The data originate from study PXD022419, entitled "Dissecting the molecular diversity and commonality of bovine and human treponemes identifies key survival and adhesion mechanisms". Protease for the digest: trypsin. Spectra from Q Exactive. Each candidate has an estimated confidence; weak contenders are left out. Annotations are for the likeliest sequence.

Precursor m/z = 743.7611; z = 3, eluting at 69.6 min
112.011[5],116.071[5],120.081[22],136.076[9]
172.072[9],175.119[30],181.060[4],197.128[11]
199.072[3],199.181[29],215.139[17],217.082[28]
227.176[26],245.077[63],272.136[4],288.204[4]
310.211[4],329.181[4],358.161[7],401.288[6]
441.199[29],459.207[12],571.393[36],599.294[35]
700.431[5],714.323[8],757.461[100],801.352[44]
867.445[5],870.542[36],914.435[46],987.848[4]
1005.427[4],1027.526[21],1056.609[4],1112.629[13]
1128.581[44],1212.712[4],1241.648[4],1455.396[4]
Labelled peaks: y1 at 175.119, y2 at 288.204, y3 at 401.288, y5 at 571.393, y6 at 700.431, y7 at 757.461, y8 at 870.542, b2 at 227.176, a2 at 199.181, int GN at 172.072, int LNT at 329.181, Imm-F at 120.081
What it could be:
- ILLNTQTFSVGNALGEGIIIR	90%
Mods: none
Chemical formula: C100H169N27O30
Theoretical neutral mass: 2228.2529 Da
Error: +3.9 ppm
Intensity explained: 41%
Neutral mass: 2228.261 Da
Stretches of unproven order: L3-A13, G17-I18
Probably mixed in: DEITLLSDYFNR/2 at m/z 743.37, with b2 at 245.077, b3 at 358.161, b4 at 459.207, y4 at 599.294, y5 at 714.323, y6 at 801.352, y7 at 914.435, y8 at 1027.526, y10 at 1241.648